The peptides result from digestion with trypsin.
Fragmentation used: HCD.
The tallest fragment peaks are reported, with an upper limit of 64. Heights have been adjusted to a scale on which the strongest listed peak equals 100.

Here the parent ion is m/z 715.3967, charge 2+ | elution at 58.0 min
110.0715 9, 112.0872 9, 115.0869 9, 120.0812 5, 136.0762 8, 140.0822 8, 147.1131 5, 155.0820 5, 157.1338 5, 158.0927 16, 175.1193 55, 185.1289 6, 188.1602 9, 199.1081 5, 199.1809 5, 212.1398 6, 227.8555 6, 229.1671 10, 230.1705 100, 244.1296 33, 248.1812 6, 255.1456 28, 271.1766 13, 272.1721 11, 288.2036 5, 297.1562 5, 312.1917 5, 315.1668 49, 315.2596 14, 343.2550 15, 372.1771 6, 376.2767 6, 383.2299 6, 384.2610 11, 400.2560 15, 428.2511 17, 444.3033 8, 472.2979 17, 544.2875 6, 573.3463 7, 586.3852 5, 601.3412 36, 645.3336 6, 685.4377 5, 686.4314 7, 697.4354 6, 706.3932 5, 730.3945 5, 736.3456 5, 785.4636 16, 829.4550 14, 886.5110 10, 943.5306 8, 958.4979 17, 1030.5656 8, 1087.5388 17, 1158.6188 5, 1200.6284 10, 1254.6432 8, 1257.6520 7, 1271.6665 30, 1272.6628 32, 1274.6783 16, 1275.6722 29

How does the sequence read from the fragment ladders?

The precursor is at m/z 715.3967, its charge is 2+, and its neutral mass is 1428.779 Da.

y fragments, read from the C-terminus, starting with one water and one proton (19.018):
y1 175.1193: +156.1015 = R
y2 272.1721: +97.0528 = P
y(n) 544.2875: +272.1154 = a gap of unknown composition
y(n) 645.3336: +101.0461 = T
y(n) 829.4550: +184.1214 = maybe A + L/I; order not shown
y(n) 958.4979: +129.0429 = E
y(n) 1087.5388: +129.0409 = E
Interval from the last y ion to the full peptide (MH+): 342.25 = L/I with the terminal +229.16

b ions, from the N-terminus, starting at a proton (1.007):
b1 343.2550: +342.2477 = L/I with the terminal +229.16
b2 472.2979: +129.0429 = E
b3 601.3412: +129.0433 = E
b5 785.4636: +184.1224 = maybe A + L/I; order not shown
b6 886.5110: +101.0474 = T
b7 943.5306: +57.0196 = G
b8 1030.5656: +87.0350 = S
b9 1158.6188: +128.0532 = Q
Difference between MH+ less water and the last b ion: 253.16 = maybe P + R; order not shown

Reading, N- to C-terminus: (+229.16)-LEE[184.1224]TGSQPR (unresolved stretches are given as masses). I and L are not distinguished.

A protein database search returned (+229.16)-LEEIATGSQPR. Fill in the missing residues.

184.1224 Da is IA, whose residues add up to 184.121.
Total: 1428.778 Da calculated, 1428.779 Da from the precursor.

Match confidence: very strong, 99%
Peak annotations: imm R-NH3 (112.0872), y1-NH3+ (158.0927), y1+ (175.1193), intact tag (230.1705), y2-NH3+ (255.1456), y2+ (272.1721), a1+ (315.2596), b1+ (343.2550), internal EEI (372.1771), a2+ (444.3033), b2+ (472.2979), y5+ (544.2875), a3+ (573.3463), b3+ (601.3412), y6+ (645.3336), precursor-H2O++ (706.3932), b5+ (785.4636), y8+ (829.4550), b6+ (886.5110), b7+ (943.5306), y9+ (958.4979), b8+ (1030.5656), y10+ (1087.5388), b9+ (1158.6188)